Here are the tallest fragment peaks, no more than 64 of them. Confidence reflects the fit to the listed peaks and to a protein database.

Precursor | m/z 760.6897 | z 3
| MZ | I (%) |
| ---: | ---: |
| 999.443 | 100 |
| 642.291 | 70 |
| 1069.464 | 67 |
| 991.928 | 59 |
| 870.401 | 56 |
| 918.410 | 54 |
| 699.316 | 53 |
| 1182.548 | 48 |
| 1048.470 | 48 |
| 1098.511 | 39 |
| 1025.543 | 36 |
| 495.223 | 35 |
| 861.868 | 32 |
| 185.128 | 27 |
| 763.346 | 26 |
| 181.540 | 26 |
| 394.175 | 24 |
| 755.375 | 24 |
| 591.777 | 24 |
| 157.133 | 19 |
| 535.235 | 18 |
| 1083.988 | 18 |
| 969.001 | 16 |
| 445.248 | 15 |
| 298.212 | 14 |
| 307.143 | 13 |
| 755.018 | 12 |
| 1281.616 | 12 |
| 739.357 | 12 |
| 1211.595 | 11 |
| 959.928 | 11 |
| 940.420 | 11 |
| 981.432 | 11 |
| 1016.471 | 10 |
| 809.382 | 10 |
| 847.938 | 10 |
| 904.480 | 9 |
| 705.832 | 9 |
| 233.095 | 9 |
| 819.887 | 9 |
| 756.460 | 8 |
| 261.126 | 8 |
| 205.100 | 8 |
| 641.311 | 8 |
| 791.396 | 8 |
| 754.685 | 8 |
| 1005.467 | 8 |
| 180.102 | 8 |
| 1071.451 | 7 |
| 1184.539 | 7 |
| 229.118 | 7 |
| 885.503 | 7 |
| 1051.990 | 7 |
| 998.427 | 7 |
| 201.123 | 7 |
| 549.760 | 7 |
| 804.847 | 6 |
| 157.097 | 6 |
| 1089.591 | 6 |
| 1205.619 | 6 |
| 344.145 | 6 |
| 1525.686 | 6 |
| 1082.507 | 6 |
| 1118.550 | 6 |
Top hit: LALM[Oxidation]LNDMELVEDIFTSC[Carbamidomethyl]K with a sodium ion in place of a proton (+21.982 Da) (unlocalised) - fairly high, 90%
Protein match: 26S proteasome non-ATPase regulatory subunit 2 (PSMD2, Q13200); Residues: 268-286; Protein's organism: Homo sapiens; Observed mass: 2279.047 Da
Identified fragments: 157.13 a2; 185.13 b2; 201.12 int VE-CO; 229.12 int VE; 261.13 int LM[Oxidation]; 298.21 b3; 307.14 y2; 344.15 int VED; 394.18 y3; 445.25 b4; 495.22 y4; 549.76 y9++; 642.29 y5; 699.32 y17+++; 739.36 precursor-CH4SO+++; 754.69 precursor-H2O+++; 755.02 precursor-NH3+++; 755.38 y6; 804.85 y13++; 809.38 b7; 861.87 y14++; 870.40 y7; 918.41 y15++; 940.42 b8; 959.93 y16-CH4SO++; 981.43 y8-H2O; 991.93 y16++; 999.44 y8; 1005.47 b9-CH4SO; 1016.47 y17-CH4SO++; 1048.47 y17++; 1051.99 y18-CH4SO++; 1069.46 b9; 1083.99 y18++; 1098.51 y9; 1118.55 b10-CH4SO; 1182.55 b10; 1211.60 y10; 1281.62 b11; 1525.69 b13

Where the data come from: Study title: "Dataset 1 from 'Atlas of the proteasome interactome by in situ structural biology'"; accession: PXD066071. The sample comes from Homo sapiens. Sample conditions: treatment: in situ SDA crosslinking with UV; fraction: SEC fraction 5. The proteins had been digested by trypsin. Tandem mass spectra were obtained on Orbitrap Eclipse.